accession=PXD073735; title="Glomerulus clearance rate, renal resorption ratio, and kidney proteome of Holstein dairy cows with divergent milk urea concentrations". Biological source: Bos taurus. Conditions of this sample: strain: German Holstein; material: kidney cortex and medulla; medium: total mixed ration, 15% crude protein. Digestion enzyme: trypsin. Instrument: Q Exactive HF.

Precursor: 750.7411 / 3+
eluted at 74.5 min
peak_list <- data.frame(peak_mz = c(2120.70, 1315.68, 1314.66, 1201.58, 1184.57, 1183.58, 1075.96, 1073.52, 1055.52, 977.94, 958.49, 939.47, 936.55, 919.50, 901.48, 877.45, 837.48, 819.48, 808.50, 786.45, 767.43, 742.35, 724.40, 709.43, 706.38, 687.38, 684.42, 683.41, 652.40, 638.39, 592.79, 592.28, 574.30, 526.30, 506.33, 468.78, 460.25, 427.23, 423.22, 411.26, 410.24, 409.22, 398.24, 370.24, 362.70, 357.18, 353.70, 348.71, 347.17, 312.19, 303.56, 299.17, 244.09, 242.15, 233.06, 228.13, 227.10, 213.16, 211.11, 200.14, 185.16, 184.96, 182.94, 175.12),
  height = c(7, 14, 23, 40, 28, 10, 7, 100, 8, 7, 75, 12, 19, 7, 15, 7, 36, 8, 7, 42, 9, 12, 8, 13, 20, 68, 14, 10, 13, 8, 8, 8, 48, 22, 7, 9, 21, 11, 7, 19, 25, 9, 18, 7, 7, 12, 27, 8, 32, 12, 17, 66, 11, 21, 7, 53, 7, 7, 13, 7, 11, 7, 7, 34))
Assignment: VQAVQPTLVLQDGDVINLGDR, firm
Formula: C97H164N28O33 | Precursor error: -0.0 ppm | Explained intensity: 74% | Species: Bos taurus
Fragment matches:
175.12: y1
185.16: internal-LV-CO
200.14: a2
211.11: b2-NH3
213.16: internal-LV
228.13: b2
242.15: internal-LQ
244.09: internal-QD
299.17: b3
312.19: internal-PTL
347.17: y3
357.18: internal-LQD
370.24: a4
398.24: b4
411.26: internal-PTLV
427.23: internal-QAVQ
460.25: y4
526.30: b5
574.30: y5
652.40: internal-PTLVLQ
687.38: y6
706.38: b7-H2O
724.40: b7
786.45: y7
819.48: b8-H2O
837.48: b8
901.48: y8
936.55: b9
958.49: y9
1055.52: y10-H2O
1073.52: y10
1183.58: y11-H2O
1201.58: y11
1314.66: y12